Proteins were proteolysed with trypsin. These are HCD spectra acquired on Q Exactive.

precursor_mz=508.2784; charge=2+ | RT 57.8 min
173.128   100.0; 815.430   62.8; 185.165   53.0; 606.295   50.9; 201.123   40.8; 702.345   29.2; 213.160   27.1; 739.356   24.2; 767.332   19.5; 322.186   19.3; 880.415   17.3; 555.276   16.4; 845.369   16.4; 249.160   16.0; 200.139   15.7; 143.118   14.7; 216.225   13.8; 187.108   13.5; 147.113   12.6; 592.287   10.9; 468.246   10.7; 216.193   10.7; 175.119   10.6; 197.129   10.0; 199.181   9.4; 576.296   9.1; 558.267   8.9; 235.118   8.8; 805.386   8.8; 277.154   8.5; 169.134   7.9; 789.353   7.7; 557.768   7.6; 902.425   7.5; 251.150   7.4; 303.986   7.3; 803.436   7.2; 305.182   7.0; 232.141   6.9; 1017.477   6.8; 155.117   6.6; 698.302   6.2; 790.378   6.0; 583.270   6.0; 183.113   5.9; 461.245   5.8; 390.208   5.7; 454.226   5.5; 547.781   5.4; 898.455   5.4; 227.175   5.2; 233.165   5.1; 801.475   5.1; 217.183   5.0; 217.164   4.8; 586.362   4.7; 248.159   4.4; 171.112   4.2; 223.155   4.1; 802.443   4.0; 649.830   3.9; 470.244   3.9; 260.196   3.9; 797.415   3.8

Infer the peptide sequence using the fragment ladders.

The neutral mass is 1014.542 Da for the 2+ precursor at m/z 508.2784.

Start at 19.018 (water plus a proton) and follow the y series from the C-terminus:
y1 147.113: +128.095 = K
y2 248.159: +101.046 = T
y3 305.182: +57.023 = G
y4 468.246: +163.064 = Y
y5 555.276: +87.030 = S
y6 702.345: +147.069 = F
y7 815.430: +113.085 = L/I
From the last y ion up to MH+: 200.12 = tentatively L/I + S, or T + V, order unknown

What the steps support is [200.12 Da]LFSYGTK; they leave the rest open. L is written for L/I.

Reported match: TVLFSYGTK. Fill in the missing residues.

Gap 200.12 -> TV (200.116)
The whole peptide comes to 1014.539 Da, against 1014.542 measured.

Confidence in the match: 0.99
Labelled peaks: 147.113 y1+, 173.128 a2+, 183.113 b2-H2O+, 201.123 b2+, 248.159 y2+, 305.182 y3+, 468.246 y4+, 555.276 y5+, 702.345 y6+, 797.415 y7-H2O+, 815.430 y7+
Probably co-isolated: GLFDEYGSK (2+), giving 171.112 b2+, 454.226 y4+, 583.270 y5+, 698.302 y6+, 845.369 y7+